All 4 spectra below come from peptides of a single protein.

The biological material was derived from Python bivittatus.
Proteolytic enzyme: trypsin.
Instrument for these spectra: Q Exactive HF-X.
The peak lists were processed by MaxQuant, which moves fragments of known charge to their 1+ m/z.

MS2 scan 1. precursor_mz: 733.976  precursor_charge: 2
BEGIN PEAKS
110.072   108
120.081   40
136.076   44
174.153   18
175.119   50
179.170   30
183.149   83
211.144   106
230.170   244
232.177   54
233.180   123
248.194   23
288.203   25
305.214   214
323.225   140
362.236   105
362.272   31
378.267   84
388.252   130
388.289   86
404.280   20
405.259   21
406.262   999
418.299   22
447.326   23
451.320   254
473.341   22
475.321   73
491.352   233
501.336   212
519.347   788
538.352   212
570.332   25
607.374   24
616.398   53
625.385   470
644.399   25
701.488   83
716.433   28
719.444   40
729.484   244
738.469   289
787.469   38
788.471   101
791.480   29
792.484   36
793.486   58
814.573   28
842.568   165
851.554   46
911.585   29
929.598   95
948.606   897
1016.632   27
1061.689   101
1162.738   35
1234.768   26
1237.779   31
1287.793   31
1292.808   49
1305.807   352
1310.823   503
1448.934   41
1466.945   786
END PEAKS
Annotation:
451.320	y(1)
538.352	y(2)
625.385	y(3)
738.469	y(4)
851.554	y(5)
948.606	y(6)
1061.689	y(7)
406.262	b(1)
519.347	b(2)
616.398	b(3)
729.484	b(4)
842.568	b(5)
929.598	b(6)
1016.632	b(7)
607.374	y(3)-18
501.336	b(2)-18
911.585	b(6)-18
378.267	a(1)
491.352	a(2)
701.488	a(4)
814.573	a(5)
1466.945	prec
183.149	internal IP-28
211.144	internal IP
305.214	tag ion
Best candidate: (tmtpro)-TIPIISSK(tmtpro)
Estimated probability: 0.99
Alternative assignments: nothing close

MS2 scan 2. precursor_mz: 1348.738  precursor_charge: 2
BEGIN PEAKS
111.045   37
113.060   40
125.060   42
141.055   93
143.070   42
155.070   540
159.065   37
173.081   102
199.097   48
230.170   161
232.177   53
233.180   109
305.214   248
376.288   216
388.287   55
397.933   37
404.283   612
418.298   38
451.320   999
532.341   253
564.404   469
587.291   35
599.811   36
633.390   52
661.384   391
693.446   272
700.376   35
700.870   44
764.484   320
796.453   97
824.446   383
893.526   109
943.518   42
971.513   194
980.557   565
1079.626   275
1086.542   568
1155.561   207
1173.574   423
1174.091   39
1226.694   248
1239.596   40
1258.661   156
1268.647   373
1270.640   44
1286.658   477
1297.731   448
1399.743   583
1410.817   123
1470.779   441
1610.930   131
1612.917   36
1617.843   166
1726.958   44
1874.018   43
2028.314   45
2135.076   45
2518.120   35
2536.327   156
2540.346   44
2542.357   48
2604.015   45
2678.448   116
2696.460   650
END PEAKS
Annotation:
451.320	y(1)
564.404	y(2)
693.446	y(3)
764.484	y(4)
893.526	y(5)
980.557	y(6)
1079.626	y(7)
1226.694	y(8)
1297.731	y(9)
1410.817	y(10)
1610.930	y(12)
404.283	b(1)
532.341	b(2)
661.384	b(3)
824.446	b(4)
971.513	b(5)
1086.542	b(6)
1173.574	b(7)
1286.658	b(8)
1399.743	b(9)
1470.779	b(10)
1617.843	b(11)
1155.561	b(7)-18
1268.647	b(8)-18
376.288	a(1)
633.390	a(3)
796.453	a(4)
943.518	a(5)
1258.661	a(8)
2696.460	prec
305.214	tag ion
Best candidate: (tmtpro)-VQEYFDSLIAFVSEAEIK(tmtpro)
Estimated probability: 0.99
Alternative assignments: nothing close

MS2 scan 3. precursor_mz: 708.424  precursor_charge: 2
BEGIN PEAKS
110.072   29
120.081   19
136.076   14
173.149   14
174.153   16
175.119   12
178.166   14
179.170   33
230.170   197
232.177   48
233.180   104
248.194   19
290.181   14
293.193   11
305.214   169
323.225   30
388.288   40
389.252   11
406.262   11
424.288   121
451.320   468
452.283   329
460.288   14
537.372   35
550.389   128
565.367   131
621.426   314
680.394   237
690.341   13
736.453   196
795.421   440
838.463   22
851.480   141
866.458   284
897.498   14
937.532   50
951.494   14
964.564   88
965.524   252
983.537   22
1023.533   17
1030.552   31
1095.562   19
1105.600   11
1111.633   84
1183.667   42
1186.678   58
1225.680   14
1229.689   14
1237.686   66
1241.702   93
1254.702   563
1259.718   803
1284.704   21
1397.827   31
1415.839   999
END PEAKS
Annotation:
451.320	y(1)
550.389	y(2)
621.426	y(3)
736.453	y(4)
851.480	y(5)
964.564	y(6)
452.283	b(1)
565.367	b(2)
680.394	b(3)
795.421	b(4)
866.458	b(5)
965.524	b(6)
424.288	a(1)
537.372	a(2)
838.463	a(5)
937.532	a(6)
1415.839	prec
120.081	imm. F
305.214	tag ion
Best candidate: (tmtpro)-FIDDAVK(tmtpro)
Estimated probability: 0.99
Alternative assignments: nothing close

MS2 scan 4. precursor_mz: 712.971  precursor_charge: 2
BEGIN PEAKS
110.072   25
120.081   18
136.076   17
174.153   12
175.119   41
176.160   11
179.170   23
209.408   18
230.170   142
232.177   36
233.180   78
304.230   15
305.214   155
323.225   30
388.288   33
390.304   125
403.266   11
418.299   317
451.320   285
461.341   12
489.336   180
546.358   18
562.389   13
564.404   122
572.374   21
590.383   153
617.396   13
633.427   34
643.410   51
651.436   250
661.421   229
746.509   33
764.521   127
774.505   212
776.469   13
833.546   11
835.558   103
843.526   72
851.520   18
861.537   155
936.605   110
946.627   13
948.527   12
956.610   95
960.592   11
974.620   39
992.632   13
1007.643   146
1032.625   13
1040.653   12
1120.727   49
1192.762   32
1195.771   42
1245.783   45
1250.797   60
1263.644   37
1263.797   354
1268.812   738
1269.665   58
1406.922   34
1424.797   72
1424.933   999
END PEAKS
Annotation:
451.320	y(1)
564.404	y(2)
651.436	y(3)
764.521	y(4)
835.558	y(5)
936.605	y(6)
1007.643	y(7)
418.299	b(1)
489.336	b(2)
590.383	b(3)
661.421	b(4)
774.505	b(5)
861.537	b(6)
974.620	b(7)
633.427	y(3)-18
746.509	y(4)-18
572.374	b(3)-18
643.410	b(4)-18
843.526	b(6)-18
956.610	b(7)-18
390.304	a(1)
461.341	a(2)
562.389	a(3)
833.546	a(6)
946.627	a(7)
1424.933	prec
305.214	tag ion
Best candidate: (tmtpro)-LATALSLK(tmtpro)
Estimated probability: 0.99
Alternative assignments: nothing close

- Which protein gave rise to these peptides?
  Apolipoprotein B-100 (APOB, A0A9F3QUS3).